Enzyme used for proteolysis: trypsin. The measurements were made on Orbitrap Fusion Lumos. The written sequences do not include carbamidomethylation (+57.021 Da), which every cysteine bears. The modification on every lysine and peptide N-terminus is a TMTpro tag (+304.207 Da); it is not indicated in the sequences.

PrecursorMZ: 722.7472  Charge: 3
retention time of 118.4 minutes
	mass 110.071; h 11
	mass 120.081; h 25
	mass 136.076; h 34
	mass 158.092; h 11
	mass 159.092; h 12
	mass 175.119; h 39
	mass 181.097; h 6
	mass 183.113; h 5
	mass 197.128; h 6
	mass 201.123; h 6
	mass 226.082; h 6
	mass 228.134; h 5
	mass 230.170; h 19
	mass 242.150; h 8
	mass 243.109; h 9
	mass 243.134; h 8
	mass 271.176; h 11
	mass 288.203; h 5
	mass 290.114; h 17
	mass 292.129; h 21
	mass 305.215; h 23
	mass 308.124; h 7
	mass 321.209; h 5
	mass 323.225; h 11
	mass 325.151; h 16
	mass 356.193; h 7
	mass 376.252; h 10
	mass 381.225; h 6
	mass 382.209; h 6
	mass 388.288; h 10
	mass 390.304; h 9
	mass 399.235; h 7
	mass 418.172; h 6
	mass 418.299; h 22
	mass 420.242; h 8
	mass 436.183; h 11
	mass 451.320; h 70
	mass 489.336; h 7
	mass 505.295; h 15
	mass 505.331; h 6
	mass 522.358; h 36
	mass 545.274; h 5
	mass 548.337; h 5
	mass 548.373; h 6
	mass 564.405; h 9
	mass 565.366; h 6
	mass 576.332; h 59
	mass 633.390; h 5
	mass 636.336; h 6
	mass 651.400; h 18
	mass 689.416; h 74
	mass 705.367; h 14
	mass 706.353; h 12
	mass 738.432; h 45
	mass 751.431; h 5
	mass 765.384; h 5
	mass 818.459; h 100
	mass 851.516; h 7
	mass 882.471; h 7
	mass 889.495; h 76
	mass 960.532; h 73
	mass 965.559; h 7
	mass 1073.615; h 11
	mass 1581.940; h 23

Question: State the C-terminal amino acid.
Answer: Lysine [K].

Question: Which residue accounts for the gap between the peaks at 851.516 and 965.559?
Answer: Observed difference: 114.043. Matching residue: asparagine (N). Residue mass: 114.043.

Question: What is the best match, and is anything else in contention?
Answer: AEALEAAIQNLSEAK
How sure: near certain

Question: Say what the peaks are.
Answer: 183.113 is int. LS-H2O | 201.123 is int. LS | 228.134 is int. NL | 242.150 is int. IQ | 243.109 is int. QN | 243.134 is int. LE | 305.215 is tag ion | 356.193 is int. IQN | 376.252 is b1 | 451.320 is y1 | 505.295 is b2 | 505.331 is y2-NH3 | 522.358 is y2 | 548.337 is a3 | 576.332 is b3 | 633.390 is y3-H2O | 651.400 is y3 | 689.416 is b4 | 738.432 is y4 | 818.459 is b5 | 851.516 is y5 | 889.495 is b6 | 960.532 is b7 | 965.559 is y6 | 1073.615 is b8

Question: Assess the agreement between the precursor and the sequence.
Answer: The mass error is +0.4 ppm, as the calculated m/z is 722.7469.

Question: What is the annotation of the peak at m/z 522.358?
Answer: m/z 522.358 corresponds to y2, i.e. the last 2 residues (AK), charge 1+.